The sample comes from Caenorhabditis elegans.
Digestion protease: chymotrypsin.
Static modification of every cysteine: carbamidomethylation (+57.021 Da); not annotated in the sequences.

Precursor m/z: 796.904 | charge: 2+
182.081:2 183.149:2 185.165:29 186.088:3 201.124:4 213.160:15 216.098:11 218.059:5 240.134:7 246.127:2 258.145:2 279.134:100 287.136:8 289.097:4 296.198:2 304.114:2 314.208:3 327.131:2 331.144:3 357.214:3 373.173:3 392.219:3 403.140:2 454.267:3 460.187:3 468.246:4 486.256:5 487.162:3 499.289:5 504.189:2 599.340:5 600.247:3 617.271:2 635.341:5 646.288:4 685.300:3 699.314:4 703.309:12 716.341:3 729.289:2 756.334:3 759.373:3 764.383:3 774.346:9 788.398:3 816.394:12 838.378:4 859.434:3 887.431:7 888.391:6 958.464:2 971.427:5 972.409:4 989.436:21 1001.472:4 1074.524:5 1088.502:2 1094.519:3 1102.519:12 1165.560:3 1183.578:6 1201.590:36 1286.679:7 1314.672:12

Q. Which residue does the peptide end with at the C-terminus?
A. Y, tyrosine.

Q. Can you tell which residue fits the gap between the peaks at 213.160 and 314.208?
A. The gap is 101.048, which matches threonine (T), residue mass 101.048.

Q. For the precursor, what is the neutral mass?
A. Result 1591.793 Da; calc: (m/z − 1.00728) × 2.

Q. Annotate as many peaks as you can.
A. 182.08 = y1; 279.13 = y2; 392.22 = y3; 635.34 = y5; 764.38 = y6; 1094.52 = y9; 1165.56 = y10; 213.16 = b2; 314.21 = b3; 499.29 = b5; 716.34 = b7; 958.46 = b9; 1201.59 = b11; 1314.67 = b12; 296.20 = b3-H2O; 699.31 = b7-NH3; 1183.58 = b11-H2O; 185.17 = a2; 1286.68 = a12; 788.40 = parent-NH3++; 186.09 = internal NA; 201.12 = internal VT; 216.10 = internal TN; 218.06 = internal GC; 240.13 = internal EK-H2O; 258.15 = internal EK; 287.14 = internal TNA; 289.10 = internal AGC; 331.14 = internal GCI; 357.21 = internal KDL; 373.17 = internal EKD; 403.14 = internal NAGC; 454.27 = internal KDLP; 460.19 = internal GCIE; 486.26 = internal IEKD

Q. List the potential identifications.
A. LVTNAGCIEKDLPY (0.99)

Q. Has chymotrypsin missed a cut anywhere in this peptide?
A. Missed after L1; count 1.

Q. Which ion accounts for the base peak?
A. m/z 279.134 corresponds to y2, i.e. the last 2 residues (PY), charge 1+.

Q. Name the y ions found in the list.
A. y1, y2, y3, y5, y6, y9 and y10.

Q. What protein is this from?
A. Aminomethyltransferase (gcst-1, Q22968), residues 135 to 148.